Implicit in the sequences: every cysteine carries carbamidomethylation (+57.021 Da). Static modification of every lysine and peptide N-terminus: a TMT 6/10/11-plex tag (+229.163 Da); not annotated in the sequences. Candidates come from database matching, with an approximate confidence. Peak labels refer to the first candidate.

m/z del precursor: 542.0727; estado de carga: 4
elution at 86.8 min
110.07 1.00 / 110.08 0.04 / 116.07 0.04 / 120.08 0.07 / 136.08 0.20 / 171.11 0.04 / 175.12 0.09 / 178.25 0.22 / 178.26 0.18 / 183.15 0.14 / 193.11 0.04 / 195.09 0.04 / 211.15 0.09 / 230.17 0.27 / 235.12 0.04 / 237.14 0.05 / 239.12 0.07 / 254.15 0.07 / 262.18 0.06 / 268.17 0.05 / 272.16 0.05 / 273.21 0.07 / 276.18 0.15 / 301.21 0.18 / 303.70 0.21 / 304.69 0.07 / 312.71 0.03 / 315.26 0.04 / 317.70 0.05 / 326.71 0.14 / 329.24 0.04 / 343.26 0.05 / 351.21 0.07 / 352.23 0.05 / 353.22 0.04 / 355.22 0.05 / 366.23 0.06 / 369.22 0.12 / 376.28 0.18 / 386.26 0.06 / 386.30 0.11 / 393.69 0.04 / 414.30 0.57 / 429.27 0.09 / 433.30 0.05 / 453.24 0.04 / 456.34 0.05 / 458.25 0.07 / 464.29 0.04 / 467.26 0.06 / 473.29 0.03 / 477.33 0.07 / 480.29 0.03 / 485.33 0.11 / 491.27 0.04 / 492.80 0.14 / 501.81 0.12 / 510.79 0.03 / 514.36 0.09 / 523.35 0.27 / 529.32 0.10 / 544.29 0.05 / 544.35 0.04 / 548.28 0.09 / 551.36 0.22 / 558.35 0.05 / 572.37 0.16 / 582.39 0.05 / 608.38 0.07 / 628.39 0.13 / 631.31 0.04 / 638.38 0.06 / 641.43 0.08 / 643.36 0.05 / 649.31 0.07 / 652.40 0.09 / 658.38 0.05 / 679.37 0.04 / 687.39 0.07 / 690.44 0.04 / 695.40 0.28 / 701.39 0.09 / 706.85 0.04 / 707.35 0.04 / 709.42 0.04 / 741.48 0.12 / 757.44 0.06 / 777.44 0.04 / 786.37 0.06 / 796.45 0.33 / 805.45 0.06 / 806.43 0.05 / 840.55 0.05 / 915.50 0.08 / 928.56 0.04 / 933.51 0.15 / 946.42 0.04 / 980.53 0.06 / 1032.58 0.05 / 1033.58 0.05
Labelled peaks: H immonium = 110.07, F immonium = 120.08, int(LG) = 171.11, int(PL-28) = 183.15, int(PL) = 211.15, cleaved tag = 230.17, int(VH) = 237.14, int(HT) = 239.12, int(LGT-18) = 254.15, int(PLG) = 268.17, int(LGT) = 272.16, a1 = 273.21, b3(2+) = 276.18, b1 = 301.21, b4-18(2+) = 317.70, b4(2+) = 326.71, b5-18(2+) = 366.23, int(TPLG) = 369.22, y1 = 376.28, a2 = 386.30, b2 = 414.30, y6-18(2+) = 458.25, y6(2+) = 467.26, b8-18(2+) = 501.81, y2 = 523.35, b3 = 551.36, b9-18(2+) = 558.35, y3 = 638.38, y10-18(2+) = 643.36, b4 = 652.40, y4 = 695.40, y12(2+) = 757.44, y5 = 796.45, y6-18 = 915.50, y6 = 933.51, y7 = 1032.58, y7 M+1 = 1033.58
Top candidate: AIHTPLGTIVHTGDFK
ID confidence: very high, 99%
Modified residues: only the fixed ones
Molecular formula: C94[13C]8H163N23[15N]2O26
Precursor mass error: +9.5 ppm
Intensity explained: 56%
Protein: Ribonuclease J (rnj, B8FQY7)
Cleavage: one end was not made by the enzyme
Order not fixed by the main ion series: P5-I9

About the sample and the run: Origin (species): Desulfitobacterium hafniense DCB-2. Recorded for this sample: strain: DCB-2; material: cells; extract: OFF-Gel peptide fraction; fraction: 09. The digesting enzyme was trypsin. The peptide ions were fragmented by HCD; the mass spectrometer was Orbitrap Fusion Lumos.